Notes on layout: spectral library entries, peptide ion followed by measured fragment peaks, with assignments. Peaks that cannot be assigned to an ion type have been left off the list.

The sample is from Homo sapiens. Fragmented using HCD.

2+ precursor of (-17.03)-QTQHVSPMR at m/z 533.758
- 74.061|7 (imm T)
- 84.045|11 (a1)
- 101.071|27 (imm Q)
- 104.053|6 (imm M)
- 110.072|51 (imm H)
- 112.087|4 (imm R-NH3)
- 158.092|2 (y1-NH3)
- 175.119|29 (y1)
- 209.139|5 (internal-HV-CO)
- 213.086|2 (b2)
- 237.134|5 (internal-HV)
- 306.159|2 (y2)
- 323.135|9 (b3-H2O)
- 363.689|34 (y6 2+)
- 386.184|5 (y3-NH3)
- 403.212|26 (y3)
- 418.712|4 (y7-H2O 2+)
- 419.208|6 (y7-NH3 2+)
- 450.209|33 (a4)
- 460.189|2 (b4-H2O)
- 473.220|4 (y4-NH3)
- 478.204|49 (b4)
- 490.244|100 (y4)
- 524.755|8 (parent-H2O 2+)
- 525.245|13 (parent-NH3 2+)
- 549.277|14 (a5)
- 577.273|21 (b5)
- 589.312|58 (y5)
- 646.295|6 (b6-H2O)
- 664.304|12 (b6)
- 726.368|21 (y6)
- 892.394|3 (b8)
Reliability: 0.99

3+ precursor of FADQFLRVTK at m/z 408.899
- 101.072|5 (imm Q)
- 120.081|100 (imm F)
- 129.103|10 (y1-H2O)
- 130.087|7 (y1-NH3)
- 147.113|9 (y1)
- 159.077|2 (internal-AD-CO)
- 187.072|3 (internal-AD)
- 191.118|14 (a2)
- 219.113|4 (b2)
- 230.151|2 (y2-H2O)
- 244.093|7 (internal-DQ)
- 248.161|3 (y2)
- 315.130|3 (internal-ADQ)
- 347.231|2 (y3)
- 382.246|2 (y6 2+)
- 437.271|6 (y7-H2O 2+)
- 437.763|11 (y7-NH3 2+)
- 446.277|5 (y7 2+)
- 503.332|4 (y4)
- 503.789|10 (y8 2+)
- 539.308|14 (y9 2+)
- 616.417|7 (y5)
- 746.456|2 (y6-NH3)
- 763.485|13 (y6)
Reliability: 0.99